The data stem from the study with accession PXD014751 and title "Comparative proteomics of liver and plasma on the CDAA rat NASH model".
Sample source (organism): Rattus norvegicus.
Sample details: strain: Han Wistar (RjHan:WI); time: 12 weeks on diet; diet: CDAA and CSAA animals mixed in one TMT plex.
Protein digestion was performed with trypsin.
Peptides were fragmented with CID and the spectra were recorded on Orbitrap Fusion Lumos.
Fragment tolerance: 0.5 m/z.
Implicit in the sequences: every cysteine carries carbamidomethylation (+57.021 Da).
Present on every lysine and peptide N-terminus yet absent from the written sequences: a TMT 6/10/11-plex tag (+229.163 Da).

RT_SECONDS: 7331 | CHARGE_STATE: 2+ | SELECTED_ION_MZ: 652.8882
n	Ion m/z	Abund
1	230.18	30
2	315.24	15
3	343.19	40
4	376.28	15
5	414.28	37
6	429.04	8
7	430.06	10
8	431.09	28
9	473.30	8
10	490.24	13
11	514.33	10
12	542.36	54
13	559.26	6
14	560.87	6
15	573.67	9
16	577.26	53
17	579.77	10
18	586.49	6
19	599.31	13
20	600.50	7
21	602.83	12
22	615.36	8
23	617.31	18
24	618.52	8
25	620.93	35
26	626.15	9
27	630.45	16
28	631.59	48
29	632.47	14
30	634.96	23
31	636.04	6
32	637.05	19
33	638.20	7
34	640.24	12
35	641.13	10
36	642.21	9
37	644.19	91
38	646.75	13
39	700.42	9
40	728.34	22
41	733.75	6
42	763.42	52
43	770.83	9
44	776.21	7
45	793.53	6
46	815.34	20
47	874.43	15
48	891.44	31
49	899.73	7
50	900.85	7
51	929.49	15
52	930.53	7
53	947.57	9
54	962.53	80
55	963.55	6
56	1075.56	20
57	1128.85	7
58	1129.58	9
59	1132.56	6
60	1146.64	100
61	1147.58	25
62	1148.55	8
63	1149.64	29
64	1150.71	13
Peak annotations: 376.28 -> y1 +K, 490.24 -> y2 +N, 577.26 -> y3 +S, 763.42 -> y4 +W, 891.44 -> y5 +Q, 962.53 -> y6 +A, 343.19 -> b1 +L, 414.28 -> b2 +A, 542.36 -> b3 +Q, 728.34 -> b4 +W, 815.34 -> b5 +S, 929.49 -> b6 +N, 473.30 -> y2-NH3, 559.26 -> y3-H2O, 874.43 -> y5-NH3, 315.24 -> a1, 514.33 -> a3, 700.42 -> a4, 644.19 -> p-H2O 2+, 930.53 -> b6 M+1, 963.55 -> y6 M+1
Top candidate: LAQWSNK
Certainty: secure
Other contenders: none close
Modified residues: only the fixed ones
Chemical formula: C54[13C]8H99N13[15N]2O15
Explained intensity: 47%
Cleavages seen: 6 of 6
Observed mass: 1303.762 Da
Order not fixed by the main ion series: none